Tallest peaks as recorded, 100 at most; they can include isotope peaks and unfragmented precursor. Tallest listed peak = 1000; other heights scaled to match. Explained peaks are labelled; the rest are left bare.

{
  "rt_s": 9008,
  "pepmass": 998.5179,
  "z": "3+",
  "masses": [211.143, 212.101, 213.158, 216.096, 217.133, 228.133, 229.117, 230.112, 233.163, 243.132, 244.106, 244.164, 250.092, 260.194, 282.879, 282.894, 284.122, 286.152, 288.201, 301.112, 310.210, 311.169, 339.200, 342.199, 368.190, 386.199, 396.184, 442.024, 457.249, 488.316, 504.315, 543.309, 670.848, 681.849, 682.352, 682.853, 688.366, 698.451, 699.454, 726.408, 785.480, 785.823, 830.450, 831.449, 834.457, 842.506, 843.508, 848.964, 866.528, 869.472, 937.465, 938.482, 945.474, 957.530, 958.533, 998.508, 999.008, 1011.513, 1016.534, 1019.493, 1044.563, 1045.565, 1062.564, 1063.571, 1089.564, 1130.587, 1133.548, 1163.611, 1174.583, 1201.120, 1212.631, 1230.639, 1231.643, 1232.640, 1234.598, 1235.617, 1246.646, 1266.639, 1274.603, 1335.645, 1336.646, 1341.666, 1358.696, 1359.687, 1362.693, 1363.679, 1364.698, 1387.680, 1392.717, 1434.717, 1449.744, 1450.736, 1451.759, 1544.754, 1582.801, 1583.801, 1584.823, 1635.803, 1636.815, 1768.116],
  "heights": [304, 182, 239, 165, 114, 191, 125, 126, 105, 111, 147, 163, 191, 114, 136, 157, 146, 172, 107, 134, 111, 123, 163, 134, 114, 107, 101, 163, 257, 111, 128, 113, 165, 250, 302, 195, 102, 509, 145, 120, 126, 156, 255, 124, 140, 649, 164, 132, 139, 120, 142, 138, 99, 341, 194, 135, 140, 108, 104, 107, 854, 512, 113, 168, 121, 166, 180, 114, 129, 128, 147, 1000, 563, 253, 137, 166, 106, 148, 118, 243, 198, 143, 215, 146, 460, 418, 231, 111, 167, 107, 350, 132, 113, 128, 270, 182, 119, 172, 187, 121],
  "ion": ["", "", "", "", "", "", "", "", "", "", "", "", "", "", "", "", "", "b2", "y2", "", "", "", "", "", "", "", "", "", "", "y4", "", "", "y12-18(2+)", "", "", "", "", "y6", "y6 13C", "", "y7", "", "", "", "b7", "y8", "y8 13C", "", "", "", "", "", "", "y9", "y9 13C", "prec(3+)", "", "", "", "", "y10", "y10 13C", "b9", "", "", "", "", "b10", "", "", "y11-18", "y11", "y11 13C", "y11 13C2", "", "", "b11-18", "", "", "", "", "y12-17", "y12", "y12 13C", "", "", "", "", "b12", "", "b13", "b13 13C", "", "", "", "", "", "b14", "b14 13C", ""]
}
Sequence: VWIGLHQLDTTQGWQWSDGSPLSILR (confident)
Formula: C137H205N37O39
Theoretical neutral mass: 2992.5195 Da
Error: +4.1 ppm
Explained intensity: 42%
Bond coverage: 15 of 25
Taxon: Sparus aurata
Measured neutral mass: 2992.532 Da

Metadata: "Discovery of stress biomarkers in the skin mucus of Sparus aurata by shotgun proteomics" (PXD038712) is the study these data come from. Sample source (organism): Sparus aurata. Sample conditions: material: skin mucus; treatment: hypoxia. Enzymatic digestion was performed using trypsin. The measurements were made on Q Exactive.